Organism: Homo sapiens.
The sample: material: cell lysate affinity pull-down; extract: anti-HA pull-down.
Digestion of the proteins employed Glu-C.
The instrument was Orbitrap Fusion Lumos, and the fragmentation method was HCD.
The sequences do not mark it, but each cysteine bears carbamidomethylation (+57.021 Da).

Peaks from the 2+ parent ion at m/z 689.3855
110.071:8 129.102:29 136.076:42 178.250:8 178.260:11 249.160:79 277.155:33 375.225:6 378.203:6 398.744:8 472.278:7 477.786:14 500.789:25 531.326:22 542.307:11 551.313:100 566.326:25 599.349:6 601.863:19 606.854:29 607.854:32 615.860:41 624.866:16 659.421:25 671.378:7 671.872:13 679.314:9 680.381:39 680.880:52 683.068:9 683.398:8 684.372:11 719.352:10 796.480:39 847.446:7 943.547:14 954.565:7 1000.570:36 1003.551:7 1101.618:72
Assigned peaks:
375.225	y3+ +KVE
531.326	y4+ +R
659.421	y5+ +K
796.480	y6+ +H
398.744	y6++
943.547	y7+ +F
472.278	y7++
1000.570	y8+ +G
500.789	y8++
1101.618	y9+ +T
551.313	y9++
607.854	y10++ +L
277.155	b2+ +YL
378.203	b3+ +T
719.352	b6+ +GFH
847.446	b7+ +K
1003.551	b8+ +R
566.326	b9++ +K
615.860	b10++ +V
542.307	y9-H2O++
606.854	b10-H2O++
249.160	a2+
680.381	parent-H2O++
680.880	parent-NH3++
110.071	imm H
136.076	imm Y
Top candidate: YLTGFHKRKVE
P(correct): 0.99
PTMs: none | Matched intensity: 82% | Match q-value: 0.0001 | Protein's organism: Homo sapiens | Measured neutral mass: 1376.756 Da | Residues the ladder does not order: none